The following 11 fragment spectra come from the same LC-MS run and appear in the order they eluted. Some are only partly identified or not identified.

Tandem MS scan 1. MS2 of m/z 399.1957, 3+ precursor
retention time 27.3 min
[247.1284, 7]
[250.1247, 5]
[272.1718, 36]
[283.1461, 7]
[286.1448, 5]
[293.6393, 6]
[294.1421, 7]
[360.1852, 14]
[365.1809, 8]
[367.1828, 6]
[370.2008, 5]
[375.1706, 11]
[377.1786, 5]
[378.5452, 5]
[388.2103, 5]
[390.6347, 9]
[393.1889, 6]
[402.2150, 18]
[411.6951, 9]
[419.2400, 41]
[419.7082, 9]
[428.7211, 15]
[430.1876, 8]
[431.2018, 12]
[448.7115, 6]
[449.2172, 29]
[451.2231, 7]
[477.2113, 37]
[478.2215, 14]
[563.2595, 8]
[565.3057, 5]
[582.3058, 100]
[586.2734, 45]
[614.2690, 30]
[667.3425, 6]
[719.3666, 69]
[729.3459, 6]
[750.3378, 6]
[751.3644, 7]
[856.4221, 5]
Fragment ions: {"y2 +PR": 272.1718, "y3 +F": 419.2400, "y4 +Y": 582.3058, "y5 +H": 719.3666, "y5 2+": 360.1852, "y6 +H": 856.4221, "y6 2+": 428.7211, "y6 3+": 286.1448, "b4": 477.2113, "b5 +H": 614.2690, "y3-NH3": 402.2150, "y4-NH3 2+": 283.1461, "a4": 449.2172, "a5": 586.2734, "p-H2O 3+": 393.1889, "LHH internal": 388.2103}
Match: (pyro)-EDLHHYFPR
Match probability: 75%
Other contenders: none of these (25%)

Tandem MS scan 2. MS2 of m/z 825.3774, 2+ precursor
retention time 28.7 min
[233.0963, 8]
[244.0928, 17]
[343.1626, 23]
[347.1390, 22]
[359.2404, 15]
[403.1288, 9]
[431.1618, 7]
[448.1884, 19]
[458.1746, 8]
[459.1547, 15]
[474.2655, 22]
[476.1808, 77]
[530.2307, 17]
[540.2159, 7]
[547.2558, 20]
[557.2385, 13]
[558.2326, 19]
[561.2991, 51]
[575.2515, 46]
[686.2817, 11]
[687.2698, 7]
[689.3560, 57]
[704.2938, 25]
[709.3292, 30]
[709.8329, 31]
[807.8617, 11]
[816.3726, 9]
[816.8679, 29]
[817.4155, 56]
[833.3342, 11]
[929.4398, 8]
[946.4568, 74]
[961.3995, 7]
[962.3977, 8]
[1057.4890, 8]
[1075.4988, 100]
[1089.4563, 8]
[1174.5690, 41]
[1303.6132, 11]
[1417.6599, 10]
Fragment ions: {"y3 +AIR": 359.2404, "y4 +D": 474.2655, "y5 +S": 561.2991, "y6 +Q": 689.3560, "y7 +Q": 817.4155, "y8 +E": 946.4568, "y9 +E": 1075.4988, "y10 +V": 1174.5690, "y11 +E": 1303.6132, "b3 +(cam)-AMS": 347.1390, "b4 +E": 476.1808, "b5 +V": 575.2515, "b6 +E": 704.2938, "b7 +E": 833.3342, "b8 +Q": 961.3995, "b9 +Q": 1089.4563, "y8-NH3": 929.4398, "y9-H2O": 1057.4890, "b4-H2O": 458.1746, "b5-H2O": 557.2385, "b6-H2O": 686.2817, "a4": 448.1884, "a5": 547.2558, "p-H2O 2+": 816.3726, "p-NH3 2+": 816.8679}
Match: (cam)-AMSEVEEQQSDAIR
Match probability: 65%
Other contenders: AM(cam)SEVEEQQSDAIR (10%); none of these (25%)

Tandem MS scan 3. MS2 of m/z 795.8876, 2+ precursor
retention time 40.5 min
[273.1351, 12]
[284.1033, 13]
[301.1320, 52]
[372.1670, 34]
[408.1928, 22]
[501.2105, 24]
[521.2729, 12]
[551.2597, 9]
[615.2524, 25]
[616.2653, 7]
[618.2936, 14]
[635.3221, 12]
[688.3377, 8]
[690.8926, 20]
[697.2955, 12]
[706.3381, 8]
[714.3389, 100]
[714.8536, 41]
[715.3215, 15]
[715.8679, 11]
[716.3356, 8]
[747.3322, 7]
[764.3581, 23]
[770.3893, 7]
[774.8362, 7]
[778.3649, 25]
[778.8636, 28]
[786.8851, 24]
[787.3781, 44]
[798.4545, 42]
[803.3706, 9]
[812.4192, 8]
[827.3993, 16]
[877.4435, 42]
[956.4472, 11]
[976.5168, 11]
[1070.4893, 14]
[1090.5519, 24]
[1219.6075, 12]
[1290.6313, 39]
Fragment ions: none
Match: unassigned

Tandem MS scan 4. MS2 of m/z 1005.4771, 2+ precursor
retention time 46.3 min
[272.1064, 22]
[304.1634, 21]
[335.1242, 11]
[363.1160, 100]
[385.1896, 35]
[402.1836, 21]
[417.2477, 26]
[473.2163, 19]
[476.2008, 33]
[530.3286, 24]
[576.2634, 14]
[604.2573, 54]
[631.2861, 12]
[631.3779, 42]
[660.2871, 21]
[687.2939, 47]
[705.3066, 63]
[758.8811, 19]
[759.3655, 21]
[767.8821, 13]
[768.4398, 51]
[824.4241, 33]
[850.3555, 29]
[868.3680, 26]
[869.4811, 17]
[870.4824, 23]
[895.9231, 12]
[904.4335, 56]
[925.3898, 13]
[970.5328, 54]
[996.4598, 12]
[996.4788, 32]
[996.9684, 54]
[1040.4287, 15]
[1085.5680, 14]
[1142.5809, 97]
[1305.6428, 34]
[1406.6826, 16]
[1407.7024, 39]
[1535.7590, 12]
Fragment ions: {"y2 +ER": 304.1634, "y3 +I": 417.2477, "y4 +L": 530.3286, "y5 +T": 631.3779, "y6 +H": 768.4398, "y7 +T": 869.4811, "y8 +T": 970.5328, "y9 +D": 1085.5680, "y10 +G": 1142.5809, "y11 +Y": 1305.6428, "y12 +T": 1406.6826, "y13 2+ +Q": 767.8821, "y15 2+ +C(pam)V": 904.4335, "b4": 476.2008, "b5 +Q": 604.2573, "b6 +T": 705.3066, "b7 +Y": 868.3680, "b8 +G": 925.3898, "b9 +D": 1040.4287, "y13-H2O 2+": 758.8811, "y13-NH3 2+": 759.3655, "y15-NH3 2+": 895.9231, "b6-H2O": 687.2939, "b7-H2O": 850.3555, "a5": 576.2634, "p-H2O 2+": 996.4788, "p-NH3 2+": 996.9684, "C(pam)VQ internal": 402.1836, "AC(pam)VQ internal": 473.2163}
Match: MAC(pam)VQTYGDTTHTLIER
Match probability: 70%
Other contenders: none of these (30%)

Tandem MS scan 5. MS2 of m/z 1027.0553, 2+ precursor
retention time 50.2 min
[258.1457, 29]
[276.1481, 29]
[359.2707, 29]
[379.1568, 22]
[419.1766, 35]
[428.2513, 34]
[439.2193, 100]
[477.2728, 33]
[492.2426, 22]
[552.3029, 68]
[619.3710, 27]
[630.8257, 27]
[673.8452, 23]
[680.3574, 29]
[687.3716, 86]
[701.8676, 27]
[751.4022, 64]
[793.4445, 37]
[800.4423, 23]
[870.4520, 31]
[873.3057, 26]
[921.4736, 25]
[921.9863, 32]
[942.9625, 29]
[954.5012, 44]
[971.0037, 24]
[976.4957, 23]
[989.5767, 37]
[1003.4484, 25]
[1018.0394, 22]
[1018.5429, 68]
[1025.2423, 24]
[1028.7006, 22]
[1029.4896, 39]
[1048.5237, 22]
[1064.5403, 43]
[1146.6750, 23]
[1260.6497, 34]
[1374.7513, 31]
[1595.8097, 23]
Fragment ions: none
Match: unidentified

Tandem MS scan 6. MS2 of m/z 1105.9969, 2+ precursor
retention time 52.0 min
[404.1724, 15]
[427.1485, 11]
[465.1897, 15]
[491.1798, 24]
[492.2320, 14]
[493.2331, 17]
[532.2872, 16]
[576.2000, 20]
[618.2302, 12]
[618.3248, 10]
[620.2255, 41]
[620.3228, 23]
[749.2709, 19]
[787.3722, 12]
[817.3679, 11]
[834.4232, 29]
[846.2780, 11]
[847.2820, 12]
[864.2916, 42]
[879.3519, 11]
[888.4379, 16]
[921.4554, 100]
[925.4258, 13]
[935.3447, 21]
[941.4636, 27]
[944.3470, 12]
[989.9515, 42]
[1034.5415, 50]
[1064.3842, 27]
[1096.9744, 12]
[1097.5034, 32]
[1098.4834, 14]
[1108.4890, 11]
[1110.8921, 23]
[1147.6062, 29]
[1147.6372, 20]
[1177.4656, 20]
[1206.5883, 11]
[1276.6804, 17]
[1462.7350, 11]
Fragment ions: none
Match: no peptide assigned

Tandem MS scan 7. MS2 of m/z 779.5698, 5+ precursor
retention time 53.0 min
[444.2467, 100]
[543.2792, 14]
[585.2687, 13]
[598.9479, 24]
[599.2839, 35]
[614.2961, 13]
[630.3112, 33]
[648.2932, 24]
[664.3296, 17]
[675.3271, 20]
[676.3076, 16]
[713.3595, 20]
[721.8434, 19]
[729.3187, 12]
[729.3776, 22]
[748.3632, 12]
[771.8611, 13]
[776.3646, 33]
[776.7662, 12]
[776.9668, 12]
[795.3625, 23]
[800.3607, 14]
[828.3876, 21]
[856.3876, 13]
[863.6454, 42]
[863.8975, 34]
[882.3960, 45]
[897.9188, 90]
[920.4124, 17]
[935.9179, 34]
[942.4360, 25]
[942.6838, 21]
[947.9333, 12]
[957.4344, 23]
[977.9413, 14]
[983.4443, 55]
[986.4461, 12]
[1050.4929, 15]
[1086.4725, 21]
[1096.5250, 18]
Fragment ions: {"y4": 444.2467, "y6 +AD": 630.3112, "b5": 614.2961, "b6 +V": 713.3595, "b7 +D": 828.3876, "b16 2+": 935.9179, "b17 2+ +T": 986.4461, "b18 2+ +K": 1050.4929, "b17-NH3 2+": 977.9413, "PSDWV internal": 585.2687}
Match: KPSDWVDDEKIDDPTETKPGDWDKPEHTADPEAK via the M+2 peak
Match probability: 60%
Other contenders: none of these (40%)

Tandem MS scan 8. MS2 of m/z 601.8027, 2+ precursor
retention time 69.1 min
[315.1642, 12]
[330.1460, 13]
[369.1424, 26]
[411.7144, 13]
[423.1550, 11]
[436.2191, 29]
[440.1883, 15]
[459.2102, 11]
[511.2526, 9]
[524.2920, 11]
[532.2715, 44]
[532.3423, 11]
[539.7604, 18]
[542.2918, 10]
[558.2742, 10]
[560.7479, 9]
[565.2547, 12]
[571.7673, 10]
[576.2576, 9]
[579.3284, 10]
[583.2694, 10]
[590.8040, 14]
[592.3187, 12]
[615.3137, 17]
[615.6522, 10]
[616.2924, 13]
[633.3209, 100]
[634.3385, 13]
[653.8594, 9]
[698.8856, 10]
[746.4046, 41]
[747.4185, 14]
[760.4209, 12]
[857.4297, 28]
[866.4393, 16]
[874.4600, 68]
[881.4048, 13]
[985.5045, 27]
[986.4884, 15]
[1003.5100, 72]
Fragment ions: {"y5": 532.2715, "y6 +T": 633.3209, "y7 +L": 746.4046, "y8 +Q": 874.4600, "y9 +E": 1003.5100, "y3-NH3": 315.1642, "y6-H2O": 615.3137, "y6-NH3": 616.2924, "y8-NH3": 857.4297, "y9-H2O": 985.5045, "y9-NH3": 986.4884}
Match: AQEQLTEANAK
Match probability: 99%

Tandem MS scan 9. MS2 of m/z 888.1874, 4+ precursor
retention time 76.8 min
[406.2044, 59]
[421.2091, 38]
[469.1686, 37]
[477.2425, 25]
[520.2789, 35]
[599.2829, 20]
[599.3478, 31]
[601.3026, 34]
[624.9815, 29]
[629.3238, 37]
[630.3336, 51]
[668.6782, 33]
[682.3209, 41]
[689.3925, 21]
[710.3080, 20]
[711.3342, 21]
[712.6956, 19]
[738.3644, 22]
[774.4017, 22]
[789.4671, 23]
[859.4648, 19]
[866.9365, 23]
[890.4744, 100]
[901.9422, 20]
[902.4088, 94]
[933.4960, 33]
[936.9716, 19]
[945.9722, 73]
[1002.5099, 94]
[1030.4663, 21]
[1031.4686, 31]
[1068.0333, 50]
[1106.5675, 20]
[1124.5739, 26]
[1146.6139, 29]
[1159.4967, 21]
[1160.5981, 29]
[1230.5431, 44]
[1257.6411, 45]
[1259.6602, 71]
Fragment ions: {"y5": 682.3209, "y7 +GY": 902.4088, "y8 +Q": 1030.4663, "y9 +E": 1159.4967, "y10 +A": 1230.5431, "b13 2+": 738.3644, "b16 2+ +SGI": 866.9365, "b18 2+ +SA": 945.9722, "b19 2+ +L": 1002.5099, "b19 3+": 668.6782, "b20 2+ +M": 1068.0333, "b21 2+ +L": 1124.5739, "b17-NH3 2+": 901.9422, "b18-H2O 2+": 936.9716, "y8 isotope": 1031.4686}
Match: LLAHHANPNHQNQSGISALMLAAEQGYFEC(cam)VK via the M+1 peak
Match probability: 90%

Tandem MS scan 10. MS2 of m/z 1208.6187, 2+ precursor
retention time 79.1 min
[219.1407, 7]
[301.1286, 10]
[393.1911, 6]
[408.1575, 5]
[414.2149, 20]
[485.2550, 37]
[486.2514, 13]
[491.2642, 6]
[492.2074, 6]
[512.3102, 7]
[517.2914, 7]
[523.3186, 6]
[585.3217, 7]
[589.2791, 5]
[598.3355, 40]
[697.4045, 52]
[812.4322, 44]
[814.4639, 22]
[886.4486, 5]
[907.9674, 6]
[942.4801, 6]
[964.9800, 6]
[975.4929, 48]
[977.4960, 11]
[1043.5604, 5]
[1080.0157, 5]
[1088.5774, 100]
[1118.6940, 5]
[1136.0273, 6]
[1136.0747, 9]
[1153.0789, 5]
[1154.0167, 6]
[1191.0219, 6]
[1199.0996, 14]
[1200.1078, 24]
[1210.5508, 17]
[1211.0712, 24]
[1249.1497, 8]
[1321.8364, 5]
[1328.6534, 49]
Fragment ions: none
Match: no reliable match

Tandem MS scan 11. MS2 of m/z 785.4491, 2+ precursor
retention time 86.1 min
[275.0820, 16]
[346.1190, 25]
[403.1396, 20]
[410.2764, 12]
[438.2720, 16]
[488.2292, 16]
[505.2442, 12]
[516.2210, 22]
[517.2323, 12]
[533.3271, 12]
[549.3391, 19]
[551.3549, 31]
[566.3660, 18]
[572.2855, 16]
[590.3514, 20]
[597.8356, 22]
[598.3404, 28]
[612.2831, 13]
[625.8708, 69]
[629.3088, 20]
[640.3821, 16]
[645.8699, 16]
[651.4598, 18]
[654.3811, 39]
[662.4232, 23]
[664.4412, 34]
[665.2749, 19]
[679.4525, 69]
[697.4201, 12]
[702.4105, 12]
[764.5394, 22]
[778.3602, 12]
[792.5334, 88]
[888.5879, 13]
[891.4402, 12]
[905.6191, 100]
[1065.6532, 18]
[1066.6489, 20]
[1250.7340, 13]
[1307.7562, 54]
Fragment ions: {"y5": 505.2442, "y6 +C(cam)": 665.2749, "y7 +I": 778.3602, "y8 +L": 891.4402, "b5": 566.3660, "b6 +I": 679.4525, "b7 +L": 792.5334, "b8 +I": 905.6191, "b9 +C(cam)": 1065.6532, "b9 2+": 533.3271, "b10 2+ +N": 590.3514, "b11 +A": 1250.7340, "b11 2+": 625.8708, "b12 +G": 1307.7562, "b12 2+": 654.3811, "b5-NH3": 549.3391, "b6-NH3": 662.4232, "b8-NH3": 888.5879, "b12-NH3 2+": 645.8699, "b13-NH3 2+": 702.4105, "a6": 651.4598, "a7": 764.5394, "C(cam)N internal": 275.0820, "C(cam)NA internal": 346.1190, "C(cam)NAG internal": 403.1396, "LPIN internal": 438.2720, "PINIL internal": 551.3549, "PINILI internal": 664.4412, "b9 isotope": 1066.6489}
Match: KLPINILIC(cam)NAGIM
Match probability: 99%

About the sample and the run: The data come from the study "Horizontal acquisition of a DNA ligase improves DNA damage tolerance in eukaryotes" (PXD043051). The origin of the sample is Adineta vaga. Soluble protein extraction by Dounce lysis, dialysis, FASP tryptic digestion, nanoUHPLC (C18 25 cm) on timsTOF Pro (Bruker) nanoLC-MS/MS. Sample details: material: whole animal soluble protein extract. Protease used: trypsin. MS instrument: timsTOF Pro.